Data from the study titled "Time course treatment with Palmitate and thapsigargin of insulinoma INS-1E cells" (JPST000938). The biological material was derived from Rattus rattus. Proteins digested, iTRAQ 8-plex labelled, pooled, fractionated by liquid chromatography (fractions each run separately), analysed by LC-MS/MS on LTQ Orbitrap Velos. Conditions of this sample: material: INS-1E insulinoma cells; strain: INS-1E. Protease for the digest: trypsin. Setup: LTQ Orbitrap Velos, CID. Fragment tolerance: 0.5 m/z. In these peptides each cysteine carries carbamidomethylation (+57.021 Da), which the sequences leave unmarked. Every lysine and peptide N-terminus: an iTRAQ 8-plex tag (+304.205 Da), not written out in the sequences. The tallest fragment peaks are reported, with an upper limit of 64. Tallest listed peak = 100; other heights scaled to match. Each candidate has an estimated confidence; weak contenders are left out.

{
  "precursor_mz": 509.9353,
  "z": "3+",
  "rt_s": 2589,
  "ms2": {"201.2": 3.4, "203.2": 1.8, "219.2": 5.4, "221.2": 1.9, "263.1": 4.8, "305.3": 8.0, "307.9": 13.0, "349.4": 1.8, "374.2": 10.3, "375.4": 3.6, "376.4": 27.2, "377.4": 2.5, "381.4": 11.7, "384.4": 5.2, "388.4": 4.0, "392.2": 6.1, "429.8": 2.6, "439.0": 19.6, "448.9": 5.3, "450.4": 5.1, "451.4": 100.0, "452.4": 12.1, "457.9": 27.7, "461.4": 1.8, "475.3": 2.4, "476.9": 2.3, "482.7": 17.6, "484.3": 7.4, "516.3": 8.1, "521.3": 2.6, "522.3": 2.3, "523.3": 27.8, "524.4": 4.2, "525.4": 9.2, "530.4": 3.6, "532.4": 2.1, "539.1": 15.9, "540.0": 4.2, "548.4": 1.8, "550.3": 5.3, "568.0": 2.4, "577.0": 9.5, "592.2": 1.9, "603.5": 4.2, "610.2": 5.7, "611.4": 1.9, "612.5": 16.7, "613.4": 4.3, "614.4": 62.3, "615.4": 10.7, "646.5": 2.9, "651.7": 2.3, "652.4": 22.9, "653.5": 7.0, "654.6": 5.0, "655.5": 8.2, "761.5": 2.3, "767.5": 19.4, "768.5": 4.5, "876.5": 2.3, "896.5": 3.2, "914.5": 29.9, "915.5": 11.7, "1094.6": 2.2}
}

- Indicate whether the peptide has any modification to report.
  The answer is yes: oxidation on M5.

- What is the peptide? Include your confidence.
  AFEDM(+15.99)YK [very high]

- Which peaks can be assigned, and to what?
  307.9: y2++ | 376.4: b1+ | 377.4: b1+ isotope | 381.4: y3++ | 384.4: b4++ | 439.0: y4++ | 451.4: y1+ | 452.4: y1+ isotope | 457.9: b5++ | 523.3: b2+ | 524.4: b2+ isotope | 530.4: b6-H2O++ | 539.1: b6++ | 577.0: y6++ | 614.4: y2+ | 615.4: y2+ isotope | 652.4: b3+ | 653.5: b3+ isotope | 761.5: y3+ | 767.5: b4+ | 768.5: b4+ isotope | 876.5: y4+ | 896.5: b5-H2O+ | 914.5: b5+ | 915.5: b5+ isotope